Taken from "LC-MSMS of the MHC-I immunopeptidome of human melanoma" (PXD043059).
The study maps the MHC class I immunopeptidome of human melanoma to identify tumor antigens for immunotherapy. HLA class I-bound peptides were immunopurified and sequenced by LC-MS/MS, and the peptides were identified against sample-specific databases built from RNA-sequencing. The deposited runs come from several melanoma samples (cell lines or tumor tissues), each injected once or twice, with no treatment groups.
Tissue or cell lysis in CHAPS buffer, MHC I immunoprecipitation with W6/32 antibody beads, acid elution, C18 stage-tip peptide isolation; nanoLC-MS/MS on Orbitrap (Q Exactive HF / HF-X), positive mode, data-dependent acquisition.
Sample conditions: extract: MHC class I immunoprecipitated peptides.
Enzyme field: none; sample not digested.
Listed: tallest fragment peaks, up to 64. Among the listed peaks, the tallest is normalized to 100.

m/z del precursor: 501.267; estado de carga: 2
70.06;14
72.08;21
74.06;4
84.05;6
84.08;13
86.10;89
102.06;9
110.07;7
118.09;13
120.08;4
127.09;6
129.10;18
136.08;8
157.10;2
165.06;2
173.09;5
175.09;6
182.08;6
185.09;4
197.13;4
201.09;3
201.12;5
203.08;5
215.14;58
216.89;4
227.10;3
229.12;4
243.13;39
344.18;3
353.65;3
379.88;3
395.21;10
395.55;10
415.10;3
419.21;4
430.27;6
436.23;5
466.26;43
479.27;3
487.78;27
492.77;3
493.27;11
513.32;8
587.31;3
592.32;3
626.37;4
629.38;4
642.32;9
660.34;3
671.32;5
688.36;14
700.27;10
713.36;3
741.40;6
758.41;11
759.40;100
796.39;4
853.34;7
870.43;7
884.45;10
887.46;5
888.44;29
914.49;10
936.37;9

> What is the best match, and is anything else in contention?
LEATRSPEV
ID confidence: 0.99

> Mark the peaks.
y7 at 759.40 | imm(L/I) at 86.10 | a2 at 215.14 | b2 at 243.13 | y8 at 888.44 | imm(V) at 72.08 | imm(P) at 70.06 | y6 at 688.36 | y1 at 118.09 | b8 at 884.45 | imm(E) at 102.06 | y8-18 at 870.43 | y7-18 at 741.40 | imm(E-18) at 84.05 | internal AT at 173.09 | y2-18 at 229.12 | imm(T) at 74.06 | internal SP at 185.09 | y3 at 344.18 | internal PE at 227.10 | internal EA at 201.09 | y5 at 587.31 | internal SP-28 at 157.10

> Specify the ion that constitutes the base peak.
m/z: 759.40 | Ion: y7 | Description: the last 7 residues (ATRSPEV), charge 1+

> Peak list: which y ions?
y1, y3, y5, y6, y7 and y8.